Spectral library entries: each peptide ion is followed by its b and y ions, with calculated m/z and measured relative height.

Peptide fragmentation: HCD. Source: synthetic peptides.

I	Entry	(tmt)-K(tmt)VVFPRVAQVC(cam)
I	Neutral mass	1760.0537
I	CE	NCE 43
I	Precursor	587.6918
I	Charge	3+
m/z=179.048, intensity=100.0, id=y1
m/z=278.117, intensity=13.0, id=y2
m/z=294.218, intensity=49.0, id=b1^2
m/z=343.752, intensity=46.0, id=b2^2
m/z=393.286, intensity=59.0, id=b3^2
m/z=466.820, intensity=72.0, id=b4^2
m/z=515.347, intensity=7.0, id=b5^2
m/z=587.428, intensity=38.0, id=b1
m/z=593.397, intensity=11.0, id=b6^2
m/z=642.931, intensity=5.0, id=b7^2
m/z=678.450, intensity=15.0, id=b8^2
m/z=686.497, intensity=10.0, id=b2
m/z=742.479, intensity=18.0, id=b9^2
m/z=785.565, intensity=9.0, id=b3
m/z=829.435, intensity=20.0, id=y7
m/z=932.633, intensity=12.0, id=b4
m/z=976.503, intensity=13.0, id=y8
m/z=1075.572, intensity=12.0, id=y9
m/z=1174.640, intensity=11.0, id=y10

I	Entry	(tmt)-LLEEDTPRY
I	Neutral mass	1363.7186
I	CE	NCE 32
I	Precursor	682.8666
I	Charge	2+
m/z=182.081, intensity=2.0, id=y1
m/z=338.182, intensity=2.0, id=y2
m/z=343.254, intensity=26.0, id=b1
m/z=435.235, intensity=13.0, id=y3
m/z=456.338, intensity=14.0, id=b2
m/z=536.283, intensity=85.0, id=y4
m/z=585.381, intensity=18.0, id=b3
m/z=592.330, intensity=15.0, id=b8^2
m/z=651.310, intensity=11.0, id=y5
m/z=714.424, intensity=15.0, id=b4
m/z=780.352, intensity=9.0, id=y6
m/z=829.450, intensity=100.0, id=b5
m/z=909.395, intensity=8.0, id=y7
m/z=930.498, intensity=25.0, id=b6
m/z=1022.479, intensity=17.0, id=y8

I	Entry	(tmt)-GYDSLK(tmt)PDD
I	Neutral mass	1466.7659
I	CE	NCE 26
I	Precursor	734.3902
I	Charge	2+
m/z=287.192, intensity=3.0, id=b1
m/z=346.124, intensity=5.0, id=y3
m/z=450.255, intensity=3.0, id=b2
m/z=561.832, intensity=70.0, id=b6^2
m/z=565.282, intensity=44.0, id=b3
m/z=610.358, intensity=2.0, id=b7^2
m/z=652.314, intensity=3.0, id=b4
m/z=667.871, intensity=100.0, id=b8^2
m/z=703.382, intensity=6.0, id=y4
m/z=765.398, intensity=5.0, id=b5
m/z=816.466, intensity=2.0, id=y5
m/z=903.498, intensity=30.0, id=y6
m/z=1018.525, intensity=3.0, id=y7
m/z=1122.656, intensity=3.0, id=b6

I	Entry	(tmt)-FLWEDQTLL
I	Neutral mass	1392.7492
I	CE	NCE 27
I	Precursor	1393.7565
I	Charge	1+
m/z=377.239, intensity=18.0, id=b1
m/z=490.323, intensity=37.0, id=b2
m/z=676.402, intensity=31.0, id=b3
m/z=805.445, intensity=43.0, id=b4
m/z=904.441, intensity=3.0, id=y7
m/z=920.472, intensity=100.0, id=b5
m/z=1017.525, intensity=2.0, id=y8
m/z=1048.530, intensity=46.0, id=b6
m/z=1149.578, intensity=63.0, id=b7
m/z=1262.662, intensity=66.0, id=b8

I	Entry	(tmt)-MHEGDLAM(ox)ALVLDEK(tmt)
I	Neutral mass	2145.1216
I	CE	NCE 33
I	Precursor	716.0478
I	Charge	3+
m/z=376.276, intensity=13.0, id=y1
m/z=400.184, intensity=33.0, id=b5^2
m/z=456.726, intensity=27.0, id=b6^2
m/z=492.245, intensity=61.0, id=b7^2
m/z=498.270, intensity=3.0, id=b2
m/z=505.318, intensity=29.0, id=y2
m/z=565.762, intensity=100.0, id=b8^2
m/z=601.281, intensity=61.0, id=b9^2
m/z=620.345, intensity=34.0, id=y3
m/z=627.312, intensity=2.0, id=b3
m/z=657.823, intensity=6.0, id=b10^2
m/z=733.429, intensity=51.0, id=y4
m/z=799.361, intensity=14.0, id=b5
m/z=832.498, intensity=27.0, id=y5
m/z=912.445, intensity=7.0, id=b6
m/z=945.582, intensity=7.0, id=y6
m/z=983.482, intensity=10.0, id=b7
m/z=1016.619, intensity=5.0, id=y7
m/z=1130.517, intensity=2.0, id=b8
m/z=1201.554, intensity=2.0, id=b9

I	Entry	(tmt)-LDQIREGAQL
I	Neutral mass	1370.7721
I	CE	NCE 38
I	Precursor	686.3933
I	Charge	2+
m/z=132.102, intensity=11.0, id=y1
m/z=260.160, intensity=9.0, id=y2
m/z=343.254, intensity=35.0, id=b1
m/z=428.266, intensity=19.0, id=b5^2
m/z=458.281, intensity=100.0, id=b2
m/z=492.787, intensity=10.0, id=b6^2
m/z=517.262, intensity=4.0, id=y5
m/z=521.298, intensity=6.0, id=b7^2
m/z=556.817, intensity=17.0, id=b8^2
m/z=586.340, intensity=59.0, id=b3
m/z=620.846, intensity=40.0, id=b9^2
m/z=673.363, intensity=14.0, id=y6
m/z=699.424, intensity=34.0, id=b4
m/z=786.447, intensity=10.0, id=y7
m/z=914.505, intensity=67.0, id=y8
m/z=1029.532, intensity=38.0, id=y9

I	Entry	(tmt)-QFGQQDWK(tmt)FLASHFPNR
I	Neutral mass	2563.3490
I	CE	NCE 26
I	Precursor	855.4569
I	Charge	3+
m/z=120.081, intensity=6.5, id=Imm-F
m/z=175.119, intensity=30.4, id=y1
m/z=358.229, intensity=45.7, id=b1
m/z=386.215, intensity=34.8, id=y3
m/z=505.297, intensity=17.4, id=b2
m/z=533.283, intensity=17.4, id=y4
m/z=562.319, intensity=8.7, id=b3
m/z=670.342, intensity=10.9, id=y5
m/z=690.377, intensity=15.2, id=b4
m/z=723.414, intensity=8.7, id=y10^2
m/z=738.904, intensity=23.9, id=b8^2
m/z=757.374, intensity=17.4, id=y6
m/z=812.438, intensity=21.7, id=b9^2
m/z=816.454, intensity=100.0, id=y11^2
m/z=818.436, intensity=8.7, id=b5
m/z=828.411, intensity=30.4, id=y7
m/z=868.980, intensity=17.4, id=b10^2
m/z=873.968, intensity=4.3, id=y12^2
m/z=904.498, intensity=21.7, id=b11^2
m/z=933.463, intensity=84.8, id=b6
m/z=941.495, intensity=15.2, id=y8
m/z=948.014, intensity=17.4, id=b12^2
m/z=1002.026, intensity=4.3, id=y14^2
m/z=1016.544, intensity=15.2, id=b13^2
m/z=1030.537, intensity=10.9, id=y15^2
m/z=1088.564, intensity=28.3, id=y9
m/z=1090.078, intensity=8.7, id=b14^2
m/z=1104.071, intensity=19.6, id=y16^2
m/z=1195.626, intensity=23.9, id=b16^2
m/z=1476.800, intensity=6.5, id=b8
m/z=1631.901, intensity=4.3, id=y11

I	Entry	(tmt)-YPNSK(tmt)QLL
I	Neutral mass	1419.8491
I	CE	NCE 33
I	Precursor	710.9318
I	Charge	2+
m/z=393.234, intensity=100.0, id=b1
m/z=490.286, intensity=2.0, id=b2
m/z=514.819, intensity=16.0, id=y7^2
m/z=524.813, intensity=12.0, id=b5^2
m/z=588.843, intensity=37.0, id=b6^2
m/z=604.329, intensity=3.0, id=b3
m/z=645.385, intensity=46.0, id=b7^2
m/z=691.361, intensity=4.0, id=b4
m/z=730.502, intensity=5.0, id=y4
m/z=817.534, intensity=5.0, id=y5
m/z=931.577, intensity=4.0, id=y6
m/z=1028.630, intensity=85.0, id=y7

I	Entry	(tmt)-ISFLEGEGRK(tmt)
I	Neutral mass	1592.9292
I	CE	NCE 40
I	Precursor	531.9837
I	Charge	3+
m/z=266.692, intensity=2.0, id=y2^2
m/z=295.203, intensity=100.0, id=y3^2
m/z=343.254, intensity=32.0, id=b1
m/z=359.724, intensity=2.0, id=y4^2
m/z=376.276, intensity=48.0, id=y1
m/z=388.235, intensity=94.0, id=y5^2
m/z=430.286, intensity=32.0, id=b2
m/z=452.756, intensity=4.0, id=y6^2
m/z=509.298, intensity=6.0, id=y7^2
m/z=577.355, intensity=54.0, id=b3
m/z=582.832, intensity=8.0, id=y8^2
m/z=589.398, intensity=4.0, id=y3
m/z=609.838, intensity=7.0, id=b9^2
m/z=626.348, intensity=45.0, id=y9^2
m/z=690.439, intensity=28.0, id=b4
m/z=775.462, intensity=6.0, id=y5
m/z=819.481, intensity=18.0, id=b5
m/z=876.503, intensity=8.0, id=b6
m/z=904.505, intensity=4.0, id=y6
m/z=1005.545, intensity=7.0, id=b7
m/z=1017.589, intensity=3.0, id=y7
m/z=1062.567, intensity=2.0, id=b8
m/z=1164.657, intensity=1.0, id=y8
m/z=1251.689, intensity=2.0, id=y9

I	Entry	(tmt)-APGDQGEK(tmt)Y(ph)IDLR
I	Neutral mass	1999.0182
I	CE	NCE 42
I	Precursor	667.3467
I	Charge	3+
m/z=175.119, intensity=21.0, id=y1
m/z=288.203, intensity=100.0, id=y2
m/z=301.207, intensity=29.0, id=b1
m/z=403.230, intensity=2.0, id=y3
m/z=455.282, intensity=3.0, id=b3
m/z=570.308, intensity=14.0, id=b4
m/z=621.348, intensity=3.0, id=b8^2
m/z=698.367, intensity=2.0, id=b5
m/z=742.863, intensity=1.0, id=b9^2
m/z=755.389, intensity=1.0, id=b6
m/z=850.416, intensity=3.0, id=y12^2
m/z=856.918, intensity=4.0, id=b11^2
m/z=884.431, intensity=2.0, id=b7

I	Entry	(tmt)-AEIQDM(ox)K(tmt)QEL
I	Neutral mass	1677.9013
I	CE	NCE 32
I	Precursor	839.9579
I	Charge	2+
m/z=301.207, intensity=35.0, id=b1
m/z=430.250, intensity=67.0, id=b2
m/z=543.334, intensity=40.0, id=b3
m/z=645.860, intensity=11.0, id=b7^2
m/z=671.393, intensity=23.0, id=b4
m/z=709.889, intensity=20.0, id=b8^2
m/z=746.461, intensity=14.0, id=y4
m/z=774.411, intensity=41.0, id=b9^2
m/z=786.419, intensity=100.0, id=b5
m/z=893.496, intensity=29.0, id=y5
m/z=1008.523, intensity=6.0, id=y6
m/z=1136.582, intensity=12.0, id=y7
m/z=1249.666, intensity=7.0, id=y8
m/z=1378.708, intensity=6.0, id=y9

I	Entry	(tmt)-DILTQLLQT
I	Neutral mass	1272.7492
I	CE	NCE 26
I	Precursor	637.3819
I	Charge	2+
m/z=248.124, intensity=21.0, id=y2
m/z=361.208, intensity=4.0, id=y3
m/z=458.281, intensity=3.0, id=b2
m/z=474.292, intensity=1.0, id=y4
m/z=571.365, intensity=15.0, id=b3
m/z=672.413, intensity=11.0, id=b4
m/z=800.472, intensity=84.0, id=b5
m/z=913.556, intensity=100.0, id=b6
m/z=1026.640, intensity=77.0, id=b7